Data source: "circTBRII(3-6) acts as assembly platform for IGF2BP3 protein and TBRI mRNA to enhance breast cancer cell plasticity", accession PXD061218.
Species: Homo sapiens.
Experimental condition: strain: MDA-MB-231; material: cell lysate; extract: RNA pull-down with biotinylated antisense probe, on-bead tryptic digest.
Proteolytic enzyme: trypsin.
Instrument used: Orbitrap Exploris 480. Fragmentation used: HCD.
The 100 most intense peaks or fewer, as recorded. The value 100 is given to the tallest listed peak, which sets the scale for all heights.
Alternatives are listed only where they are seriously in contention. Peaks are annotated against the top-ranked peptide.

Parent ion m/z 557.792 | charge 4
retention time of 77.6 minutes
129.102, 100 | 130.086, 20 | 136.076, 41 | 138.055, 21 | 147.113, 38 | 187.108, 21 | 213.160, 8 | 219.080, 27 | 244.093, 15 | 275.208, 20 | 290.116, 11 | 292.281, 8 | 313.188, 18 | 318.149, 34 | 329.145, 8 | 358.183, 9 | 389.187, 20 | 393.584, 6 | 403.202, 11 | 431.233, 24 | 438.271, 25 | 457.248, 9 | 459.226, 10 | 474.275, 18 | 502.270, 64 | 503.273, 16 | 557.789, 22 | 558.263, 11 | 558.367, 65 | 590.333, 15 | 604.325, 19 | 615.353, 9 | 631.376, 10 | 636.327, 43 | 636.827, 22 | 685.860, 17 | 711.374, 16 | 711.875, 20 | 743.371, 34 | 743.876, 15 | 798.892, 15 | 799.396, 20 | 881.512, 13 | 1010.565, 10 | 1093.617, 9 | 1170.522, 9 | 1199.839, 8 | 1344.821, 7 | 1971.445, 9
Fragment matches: 129.102 is y1-H2O, 130.086 is y1-NH3, 147.113 is y1, 213.160 is internal-VL, 219.080 is b2, 244.093 is internal-QD, 275.208 is y2, 313.188 is internal-ALQ, 318.149 is b3, 329.145 is internal-DVN, 431.233 is b4, 438.271 is b5-CH4SO, 474.275 is a5, 502.270 is b5, 503.273 is y17(4+), 557.789 is prec(4+), 604.325 is y10-CH4SO(2+), 615.353 is b6, 631.376 is y5, 636.327 is y10(2+), 636.827 is y10(2+) 13C, 685.860 is y11(2+), 711.374 is y12-CH4SO(2+), 711.875 is y12-CH4SO(2+) 13C, 743.371 is y12(2+), 743.876 is y12(2+) 13C, 798.892 is y13-NH3(2+), 799.396 is b14(2+), 881.512 is y7, 1010.565 is y8
First choice: AM(+15.99)VLALQDVNM(+15.99)EHLENLKK
Probability: 99%
Modifications: oxidation on M2 and oxidation on M11; Elemental formula: C95H162N26O31S2; Share of listed intensity explained: 71%; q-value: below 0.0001; Source protein: RecQ-mediated genome instability protein 1 (RMI1, Q9H9A7); Residues the ladder does not order: A1-M2, N10-M11, H13-L14, E15-L17